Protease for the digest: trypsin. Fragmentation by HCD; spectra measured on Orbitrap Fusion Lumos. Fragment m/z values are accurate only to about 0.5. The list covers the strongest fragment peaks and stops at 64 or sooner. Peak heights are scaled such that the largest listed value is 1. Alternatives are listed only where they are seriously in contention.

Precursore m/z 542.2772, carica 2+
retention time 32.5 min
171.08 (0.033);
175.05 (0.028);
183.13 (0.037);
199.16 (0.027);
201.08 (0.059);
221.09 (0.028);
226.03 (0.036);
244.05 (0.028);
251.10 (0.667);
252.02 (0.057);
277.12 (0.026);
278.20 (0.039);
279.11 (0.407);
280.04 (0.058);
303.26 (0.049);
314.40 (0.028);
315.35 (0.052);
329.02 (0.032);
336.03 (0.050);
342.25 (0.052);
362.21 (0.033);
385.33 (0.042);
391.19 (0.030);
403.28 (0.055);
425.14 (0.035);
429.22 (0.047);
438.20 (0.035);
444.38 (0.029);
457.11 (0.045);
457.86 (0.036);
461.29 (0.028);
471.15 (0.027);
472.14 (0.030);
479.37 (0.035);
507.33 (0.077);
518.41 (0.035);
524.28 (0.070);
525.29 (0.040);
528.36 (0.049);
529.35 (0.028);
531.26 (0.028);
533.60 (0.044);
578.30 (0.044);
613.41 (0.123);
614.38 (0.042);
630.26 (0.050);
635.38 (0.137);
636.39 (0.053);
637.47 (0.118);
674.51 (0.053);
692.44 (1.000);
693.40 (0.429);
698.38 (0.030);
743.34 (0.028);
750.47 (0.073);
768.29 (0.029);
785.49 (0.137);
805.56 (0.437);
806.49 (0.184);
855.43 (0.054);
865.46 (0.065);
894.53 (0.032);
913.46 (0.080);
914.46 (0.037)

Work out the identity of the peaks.
mz,ion
303.26,y3
507.33,y5
578.30,y6
635.38,y7
692.44,y8
805.56,y9
279.11,b2
251.10,a2
636.39,y7 iso1
693.40,y8 iso1
806.49,y9 iso1

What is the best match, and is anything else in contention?
DYIGGAGFGVK (confidence 98%)

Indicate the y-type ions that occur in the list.
y3, y5, y6, y7, y8 and y9.

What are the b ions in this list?
b2.

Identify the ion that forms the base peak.
m/z 692.44, ion y8, the last 8 residues (GGAGFGVK), charge 1+.

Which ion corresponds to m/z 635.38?
The ion observed at m/z 635.38 is y7. It represents the last 7 residues (GAGFGVK), charge 1+.